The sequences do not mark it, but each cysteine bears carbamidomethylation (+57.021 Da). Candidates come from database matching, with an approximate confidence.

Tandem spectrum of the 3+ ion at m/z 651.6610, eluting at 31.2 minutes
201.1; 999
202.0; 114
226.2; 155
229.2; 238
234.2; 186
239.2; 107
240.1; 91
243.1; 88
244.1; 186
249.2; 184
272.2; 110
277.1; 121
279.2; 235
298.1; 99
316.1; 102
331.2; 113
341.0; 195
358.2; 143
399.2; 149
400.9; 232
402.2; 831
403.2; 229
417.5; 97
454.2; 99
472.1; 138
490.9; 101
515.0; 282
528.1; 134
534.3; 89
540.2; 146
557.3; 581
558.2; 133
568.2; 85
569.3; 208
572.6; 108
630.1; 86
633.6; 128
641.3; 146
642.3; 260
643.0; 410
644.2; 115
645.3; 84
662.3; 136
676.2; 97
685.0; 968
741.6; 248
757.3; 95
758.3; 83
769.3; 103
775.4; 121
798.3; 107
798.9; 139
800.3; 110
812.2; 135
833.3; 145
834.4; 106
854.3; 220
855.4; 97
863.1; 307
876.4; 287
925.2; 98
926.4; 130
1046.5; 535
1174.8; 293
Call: DIENLPQDIDKDPERR, probability 0.99
PTMs: none
Calculated monoisotopic mass: 1951.9599 Da
Precursor error: +0.6 ppm
Intensity explained: 42%
Bonds covered: 10 of 15
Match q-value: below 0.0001
Taxon: Bacillus subtilis
Precursor neutral mass: 1951.961 Da
Peak annotations:
mz,ion
201.1,a2+
229.2,b2+
279.2,y4++
331.2,y2+
358.2,b3+
400.9,y6++
454.2,b4-H2O+ or b8-H2O++
472.1,b4+
515.0,y8++
557.3,y4+
558.2,y4+ isotope
568.2,b5-NH3+ or b10-H2O++
572.6,y9++
641.3,b11++
685.0,y11++
741.6,y12++
798.3,y13++
800.3,y6+
812.2,b14++
863.1,y14++

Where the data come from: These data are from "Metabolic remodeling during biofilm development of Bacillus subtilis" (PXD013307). Sample origin: Bacillus subtilis subsp. subtilis NCIB 3610 = ATCC 6051 = DSM 10. The sample: strain: NCIB 3610; material: pellicle biofilm cells; time: 32 h. The peptides result from digestion with trypsin. Acquired with HCD fragmentation. Fragment masses are of low resolution, good to about 0.5 m/z.